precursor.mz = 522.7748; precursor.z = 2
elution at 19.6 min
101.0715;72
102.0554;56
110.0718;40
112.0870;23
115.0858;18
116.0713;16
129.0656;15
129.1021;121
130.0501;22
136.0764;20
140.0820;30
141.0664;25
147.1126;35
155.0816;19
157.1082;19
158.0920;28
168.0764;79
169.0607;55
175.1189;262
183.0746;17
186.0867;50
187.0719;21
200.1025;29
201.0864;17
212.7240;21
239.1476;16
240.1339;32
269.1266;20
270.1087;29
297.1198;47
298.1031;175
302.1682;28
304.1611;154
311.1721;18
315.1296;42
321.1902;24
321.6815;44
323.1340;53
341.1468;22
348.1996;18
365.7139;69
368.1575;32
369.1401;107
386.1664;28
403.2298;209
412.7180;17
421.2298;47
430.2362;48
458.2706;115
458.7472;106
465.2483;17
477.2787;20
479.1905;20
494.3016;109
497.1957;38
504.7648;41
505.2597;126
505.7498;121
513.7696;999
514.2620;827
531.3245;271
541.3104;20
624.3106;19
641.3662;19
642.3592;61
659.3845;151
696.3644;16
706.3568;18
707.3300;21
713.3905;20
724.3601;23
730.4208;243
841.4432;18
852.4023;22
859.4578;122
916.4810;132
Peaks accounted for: y1 at 175.1189, y2 at 304.1611, y3 at 403.2298, y4 at 531.3245, y5 at 659.3845, y6 at 730.4208, y6(2+) at 365.7139, y7 at 859.4578, y7(2+) at 430.2362, y8 at 916.4810, y8(2+) at 458.7472, b2 at 186.0867, b3 at 315.1296, b4 at 386.1664, y1-18 at 157.1082, y5-18 at 641.3662, y5-17 at 642.3592, y5-18(2+) at 321.1902, y5-17(2+) at 321.6815, y6-17 at 713.3905, y7-18(2+) at 421.2298, b2-18 at 168.0764, b2-17 at 169.0607, b3-18 at 297.1198, b3-17 at 298.1031, b4-18 at 368.1575, b4-17 at 369.1401, b5-17 at 497.1957, b6-18 at 624.3106, b7-17 at 724.3601, a1 at 101.0715, a2 at 158.0920, parent-18(2+) at 513.7696, parent-17(2+) at 514.2620, internal EA-18 at 183.0746, internal GE at 187.0719, internal AQ at 200.1025, internal EA at 201.0864, imm E at 102.0554, imm R-17 at 112.0870
Rank 1: QGEAQKVER
Match confidence: 99%
Formula: C42H73N15O16
Matched intensity: 78%
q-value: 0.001
Measured neutral mass: 1043.535 Da
Cleavage: one end was not made by the enzyme
Order not shown by the fragments: none

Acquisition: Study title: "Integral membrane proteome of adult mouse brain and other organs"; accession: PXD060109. The sample derives from Mus musculus. Recorded for this sample: genotype: wild type; material: forebrain; extract: integral membrane fraction (carbonate-extracted); time: adult. enzyme=trypsin.